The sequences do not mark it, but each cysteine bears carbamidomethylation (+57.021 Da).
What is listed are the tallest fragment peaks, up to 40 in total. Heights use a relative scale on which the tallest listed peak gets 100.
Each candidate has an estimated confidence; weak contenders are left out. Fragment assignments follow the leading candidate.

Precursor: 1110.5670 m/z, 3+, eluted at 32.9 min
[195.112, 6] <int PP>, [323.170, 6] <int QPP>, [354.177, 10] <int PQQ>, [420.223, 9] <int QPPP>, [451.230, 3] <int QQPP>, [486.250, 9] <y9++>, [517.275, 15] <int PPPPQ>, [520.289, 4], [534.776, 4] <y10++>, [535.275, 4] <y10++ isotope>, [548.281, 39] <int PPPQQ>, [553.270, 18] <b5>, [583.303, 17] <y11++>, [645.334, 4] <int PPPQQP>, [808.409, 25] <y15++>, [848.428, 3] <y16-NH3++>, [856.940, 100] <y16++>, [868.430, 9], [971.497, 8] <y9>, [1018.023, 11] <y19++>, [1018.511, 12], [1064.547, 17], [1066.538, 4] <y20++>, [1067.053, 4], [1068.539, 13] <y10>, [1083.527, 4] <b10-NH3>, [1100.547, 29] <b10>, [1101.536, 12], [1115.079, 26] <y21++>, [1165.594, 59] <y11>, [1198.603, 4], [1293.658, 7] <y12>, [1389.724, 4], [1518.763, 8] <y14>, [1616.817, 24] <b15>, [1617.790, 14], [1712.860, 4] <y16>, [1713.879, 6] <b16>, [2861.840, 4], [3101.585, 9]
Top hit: APQQQPPPQQPPPPQPPPQQPPPPPSYSPAR picked at isotope +1 [0.90]
Modifications: none | Chemical formula: C152H226N42O43 | Calculated monoisotopic mass: 3327.6789 Da | Protein's organism: Homo sapiens | Neutral mass: 3328.679 Da (M+1 peak)

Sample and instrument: The specimen is from Homo sapiens. enzyme=trypsin. Acquired with HCD fragmentation.